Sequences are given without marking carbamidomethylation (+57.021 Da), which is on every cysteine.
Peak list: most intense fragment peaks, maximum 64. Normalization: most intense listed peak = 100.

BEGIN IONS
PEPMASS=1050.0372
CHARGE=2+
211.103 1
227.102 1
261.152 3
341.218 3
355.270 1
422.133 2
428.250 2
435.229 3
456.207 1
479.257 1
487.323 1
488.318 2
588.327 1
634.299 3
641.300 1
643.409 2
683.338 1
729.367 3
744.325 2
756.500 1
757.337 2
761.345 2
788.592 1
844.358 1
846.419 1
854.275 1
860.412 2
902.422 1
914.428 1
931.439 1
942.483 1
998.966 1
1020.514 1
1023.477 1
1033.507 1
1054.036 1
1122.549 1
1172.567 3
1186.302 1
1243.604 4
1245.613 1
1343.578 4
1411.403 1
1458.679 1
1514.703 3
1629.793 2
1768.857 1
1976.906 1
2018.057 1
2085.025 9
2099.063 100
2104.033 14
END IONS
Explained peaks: 261.152 = y2 | 456.207 = b4 | 487.323 = y4 | 643.409 = y6 | 683.338 = b6 | 756.500 = y7 | 757.337 = b13++ | 1343.578 = b11 | 2099.063 = prec
Peptide call: (+26.02)-KGDEVQCEIEELGVIINK
Assignment confidence: outside chance, 25%
Observed mass: 2098.060 Da

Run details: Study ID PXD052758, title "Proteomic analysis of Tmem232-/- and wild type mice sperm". Source species: Mus musculus. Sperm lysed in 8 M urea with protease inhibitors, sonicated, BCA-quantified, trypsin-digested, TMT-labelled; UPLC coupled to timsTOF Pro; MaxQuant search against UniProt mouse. The sample: material: sperm from caudal epididymis; time: 8 weeks old; multiplexed genotypes: Tmem232 knockout and wild type. Digestion: trypsin. What were the spectra measured on? timsTOF Pro. Processing: isotope clusters collapsed and converted to charge 1; other peaks left as measured.